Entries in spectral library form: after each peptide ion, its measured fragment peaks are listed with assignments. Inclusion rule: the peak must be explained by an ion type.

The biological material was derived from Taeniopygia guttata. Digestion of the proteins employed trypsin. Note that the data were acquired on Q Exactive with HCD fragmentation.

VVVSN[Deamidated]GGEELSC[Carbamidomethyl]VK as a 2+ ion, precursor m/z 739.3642
peak 129.1026 I=9 y1-H2O
peak 130.0860 I=4 y1-NH3
peak 147.1126 I=13 y1
peak 159.1131 I=9 internal-VS-CO
peak 171.1492 I=89 a2
peak 187.1080 I=11 internal-VS
peak 199.1442 I=100 b2
peak 246.1802 I=2 y2
peak 298.2124 I=10 b3
peak 406.2096 I=6 y3
peak 493.2438 I=16 y4
peak 590.7582 I=1 y11^2
peak 606.3272 I=10 y5
peak 735.3719 I=8 y6
peak 921.4383 I=8 y8
peak 978.4623 I=15 y9
peak 1093.4818 I=26 y10
peak 1162.5006 I=7 y11-H2O
peak 1180.5145 I=39 y11
peak 1261.5668 I=2 y12-H2O
peak 1279.5826 I=25 y12
Assignment confidence: 0.99

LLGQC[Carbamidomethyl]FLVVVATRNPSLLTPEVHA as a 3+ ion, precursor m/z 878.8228
peak 185.1649 I=11 internal-LV-CO
peak 186.0879 I=17 internal-GQ
peak 199.1804 I=100 a2
peak 209.1029 I=10 y2-H2O
peak 213.1593 I=8 internal-LV
peak 227.1146 I=99 y2
peak 227.1751 I=68 b2
peak 237.1351 I=10 internal-VH
peak 284.1963 I=8 b3
peak 299.1722 I=14 internal-LGQ
peak 308.1037 I=12 internal-C[Carbamidomethyl]F
peak 326.1801 I=32 y3
peak 346.1180 I=16 internal-GQC[Carbamidomethyl]
peak 421.1904 I=20 internal-C[Carbamidomethyl]FL
peak 463.2299 I=9 internal-PEVH
peak 520.2596 I=10 internal-C[Carbamidomethyl]FLV
peak 552.2775 I=64 y5
peak 653.3260 I=23 y6
peak 753.4103 I=10 y14^2
peak 766.4018 I=9 y7
peak 802.9370 I=15 y15^2
peak 852.4788 I=19 y16^2
peak 902.0078 I=18 y17^2
peak 958.5563 I=15 y18^2
peak 1032.0795 I=16 y19^2
peak 1063.5677 I=9 y10
peak 1112.1045 I=14 y20^2
peak 1112.6003 I=23 b10-NH3
peak 1204.6500 I=22 b22^2
Assignment confidence: 0.99